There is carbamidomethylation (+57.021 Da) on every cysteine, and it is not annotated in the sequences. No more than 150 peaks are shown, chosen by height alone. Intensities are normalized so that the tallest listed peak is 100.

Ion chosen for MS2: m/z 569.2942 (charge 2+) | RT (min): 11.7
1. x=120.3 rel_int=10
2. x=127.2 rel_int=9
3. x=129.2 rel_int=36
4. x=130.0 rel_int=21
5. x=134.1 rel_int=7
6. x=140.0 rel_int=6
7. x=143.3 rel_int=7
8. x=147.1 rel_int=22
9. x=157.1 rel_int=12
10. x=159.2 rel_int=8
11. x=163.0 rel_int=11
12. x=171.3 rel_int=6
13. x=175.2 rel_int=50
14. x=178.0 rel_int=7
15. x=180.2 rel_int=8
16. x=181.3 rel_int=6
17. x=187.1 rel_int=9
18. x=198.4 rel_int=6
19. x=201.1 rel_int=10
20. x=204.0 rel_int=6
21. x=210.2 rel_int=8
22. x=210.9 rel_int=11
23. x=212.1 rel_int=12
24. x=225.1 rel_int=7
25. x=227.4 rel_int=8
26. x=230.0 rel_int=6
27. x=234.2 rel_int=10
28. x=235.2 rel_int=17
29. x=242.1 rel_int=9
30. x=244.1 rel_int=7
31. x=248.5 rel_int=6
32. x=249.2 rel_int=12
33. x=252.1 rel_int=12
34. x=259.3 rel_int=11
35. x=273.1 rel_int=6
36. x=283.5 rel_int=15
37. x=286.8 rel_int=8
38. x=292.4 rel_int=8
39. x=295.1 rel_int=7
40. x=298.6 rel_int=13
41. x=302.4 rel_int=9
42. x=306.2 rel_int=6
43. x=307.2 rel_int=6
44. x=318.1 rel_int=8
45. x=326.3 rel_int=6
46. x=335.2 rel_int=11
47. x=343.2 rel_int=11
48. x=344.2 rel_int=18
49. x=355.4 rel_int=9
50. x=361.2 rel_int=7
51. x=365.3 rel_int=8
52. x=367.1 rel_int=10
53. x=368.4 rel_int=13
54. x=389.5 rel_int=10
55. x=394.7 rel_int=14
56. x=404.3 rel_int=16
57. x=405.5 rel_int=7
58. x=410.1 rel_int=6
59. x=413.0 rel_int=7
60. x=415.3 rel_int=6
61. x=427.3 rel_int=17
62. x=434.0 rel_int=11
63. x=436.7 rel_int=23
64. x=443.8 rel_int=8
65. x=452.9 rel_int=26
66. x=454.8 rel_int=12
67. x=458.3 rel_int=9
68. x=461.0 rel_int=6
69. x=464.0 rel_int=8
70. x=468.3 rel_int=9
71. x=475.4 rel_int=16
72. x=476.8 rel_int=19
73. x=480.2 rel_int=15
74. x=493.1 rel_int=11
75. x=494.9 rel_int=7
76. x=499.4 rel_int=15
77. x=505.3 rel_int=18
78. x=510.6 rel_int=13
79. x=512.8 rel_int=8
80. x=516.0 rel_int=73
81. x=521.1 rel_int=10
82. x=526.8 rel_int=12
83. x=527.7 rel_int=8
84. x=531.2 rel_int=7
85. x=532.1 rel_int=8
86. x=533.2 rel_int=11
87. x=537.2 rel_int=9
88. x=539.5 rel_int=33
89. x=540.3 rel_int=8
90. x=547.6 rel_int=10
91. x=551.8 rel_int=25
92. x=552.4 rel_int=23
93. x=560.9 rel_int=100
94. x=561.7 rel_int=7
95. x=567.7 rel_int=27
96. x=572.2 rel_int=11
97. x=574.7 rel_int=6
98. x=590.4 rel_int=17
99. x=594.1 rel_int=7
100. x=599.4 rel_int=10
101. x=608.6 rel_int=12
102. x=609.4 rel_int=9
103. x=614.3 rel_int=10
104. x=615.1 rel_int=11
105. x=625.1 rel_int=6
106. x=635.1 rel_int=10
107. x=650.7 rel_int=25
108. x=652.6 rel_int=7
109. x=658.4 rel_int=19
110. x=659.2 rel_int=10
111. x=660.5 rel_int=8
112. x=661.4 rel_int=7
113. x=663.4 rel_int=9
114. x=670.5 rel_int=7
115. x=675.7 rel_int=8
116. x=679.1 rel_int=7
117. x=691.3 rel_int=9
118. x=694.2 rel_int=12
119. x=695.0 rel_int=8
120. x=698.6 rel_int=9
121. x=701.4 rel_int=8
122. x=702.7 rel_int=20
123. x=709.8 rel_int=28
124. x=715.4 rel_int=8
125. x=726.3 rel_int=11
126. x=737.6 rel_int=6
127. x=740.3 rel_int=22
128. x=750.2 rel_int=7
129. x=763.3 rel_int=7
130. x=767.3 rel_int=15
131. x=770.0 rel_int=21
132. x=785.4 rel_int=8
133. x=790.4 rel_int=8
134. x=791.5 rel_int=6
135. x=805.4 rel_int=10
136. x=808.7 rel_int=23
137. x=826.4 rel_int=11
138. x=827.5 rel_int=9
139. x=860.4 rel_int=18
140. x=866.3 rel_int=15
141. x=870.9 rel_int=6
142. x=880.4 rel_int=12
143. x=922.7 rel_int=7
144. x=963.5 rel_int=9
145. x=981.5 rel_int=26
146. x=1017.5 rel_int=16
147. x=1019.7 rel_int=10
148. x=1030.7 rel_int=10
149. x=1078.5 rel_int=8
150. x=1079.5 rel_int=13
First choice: RTIYEYHR [99%]
PTMs: none | Formula: C51H76N16O14 | Monoisotopic mass: 1136.5727 Da | Share of listed intensity explained: 12% | From protein: Plexin domain-containing protein 2 (PLXDC2, Q6UX71) | Location: 299-306 | Protein's organism: Homo sapiens | Order not shown by the fragments: Y4-E5
Fragment ions:
y1: 175.2
a1: 129.2
y7: 981.5
y3: 475.4
y5: 767.3
y6: 880.4
y1-18: 157.1
b6: 826.4
a3: 343.2
b7: 963.5
b5: 663.4
y2-17: 295.1
y5-17: 750.2

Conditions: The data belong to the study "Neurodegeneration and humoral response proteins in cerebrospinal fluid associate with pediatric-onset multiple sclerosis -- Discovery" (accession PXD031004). Sample from Homo sapiens. Sample details: material: cerebrospinal fluid; time: first demyelinating attack. The proteins were cleaved with trypsin. Measured on Orbitrap Fusion. Low-resolution MS/MS; allow 0.5 m/z on fragment masses.